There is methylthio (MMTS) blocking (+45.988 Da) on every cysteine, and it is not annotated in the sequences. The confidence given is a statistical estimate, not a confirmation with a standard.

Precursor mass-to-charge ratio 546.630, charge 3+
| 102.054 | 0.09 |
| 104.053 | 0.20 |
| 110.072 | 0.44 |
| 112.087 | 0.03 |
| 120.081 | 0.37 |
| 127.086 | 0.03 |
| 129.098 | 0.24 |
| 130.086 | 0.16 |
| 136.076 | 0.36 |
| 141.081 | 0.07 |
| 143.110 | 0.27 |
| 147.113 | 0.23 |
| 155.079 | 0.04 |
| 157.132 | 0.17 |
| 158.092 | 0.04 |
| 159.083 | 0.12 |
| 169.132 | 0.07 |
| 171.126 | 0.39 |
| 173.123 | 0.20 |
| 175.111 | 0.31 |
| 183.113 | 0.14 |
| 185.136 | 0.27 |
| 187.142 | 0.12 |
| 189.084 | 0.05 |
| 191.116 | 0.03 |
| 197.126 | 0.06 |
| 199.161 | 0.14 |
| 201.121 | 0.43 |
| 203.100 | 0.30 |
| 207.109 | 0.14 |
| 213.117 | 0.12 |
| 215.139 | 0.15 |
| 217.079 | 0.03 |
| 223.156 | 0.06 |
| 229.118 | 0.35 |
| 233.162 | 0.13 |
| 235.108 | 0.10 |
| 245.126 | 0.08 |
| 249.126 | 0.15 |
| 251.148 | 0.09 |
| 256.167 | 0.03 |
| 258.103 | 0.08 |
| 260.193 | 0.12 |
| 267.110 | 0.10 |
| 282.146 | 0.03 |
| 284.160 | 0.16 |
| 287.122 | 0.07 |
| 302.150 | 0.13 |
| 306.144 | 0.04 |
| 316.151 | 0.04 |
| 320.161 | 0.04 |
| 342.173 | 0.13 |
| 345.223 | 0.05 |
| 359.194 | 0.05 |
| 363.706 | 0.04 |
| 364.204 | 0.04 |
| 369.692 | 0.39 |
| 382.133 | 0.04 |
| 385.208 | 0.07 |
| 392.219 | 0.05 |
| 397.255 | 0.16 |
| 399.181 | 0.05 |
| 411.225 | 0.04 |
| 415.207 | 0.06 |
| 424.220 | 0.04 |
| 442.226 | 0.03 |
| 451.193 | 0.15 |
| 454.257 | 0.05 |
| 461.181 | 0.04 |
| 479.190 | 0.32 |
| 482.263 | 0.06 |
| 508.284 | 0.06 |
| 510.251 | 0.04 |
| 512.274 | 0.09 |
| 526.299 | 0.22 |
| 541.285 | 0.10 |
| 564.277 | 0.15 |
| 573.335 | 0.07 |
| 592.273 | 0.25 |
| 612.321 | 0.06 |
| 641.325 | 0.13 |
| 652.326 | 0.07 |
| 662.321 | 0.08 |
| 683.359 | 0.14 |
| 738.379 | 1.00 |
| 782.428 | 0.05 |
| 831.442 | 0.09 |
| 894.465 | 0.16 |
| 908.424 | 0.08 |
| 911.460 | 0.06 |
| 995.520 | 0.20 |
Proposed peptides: {"LDISTLTGVPDEHIK": "99%"}
Share of listed intensity explained: 39% | Bond coverage: 9 of 14 | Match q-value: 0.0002
Fragment assignments:
102.054 → immonium E
110.072 → immonium H
130.086 → y1-17
147.113 → y1
201.121 → a2
229.118 → b2
260.193 → y2
316.151 → DIS internal
369.692 → y6^2
382.133 → DEH internal
397.255 → y3
411.225 → b4-18
479.190 → PDEH internal
508.284 → y4-18
512.274 → b5-18
526.299 → y4
592.273 → PDEHI internal
641.325 → y5
738.379 → y6
894.465 → y8
995.520 → y9

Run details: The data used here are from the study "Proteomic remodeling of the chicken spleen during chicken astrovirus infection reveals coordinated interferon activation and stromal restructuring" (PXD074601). This one is from Gallus gallus. Sample details: strain: specific-pathogen-free White Leghorn; material: spleen; time: 4 days post-infection. Proteins were cut into peptides with trypsin. Which instrument? Q Exactive.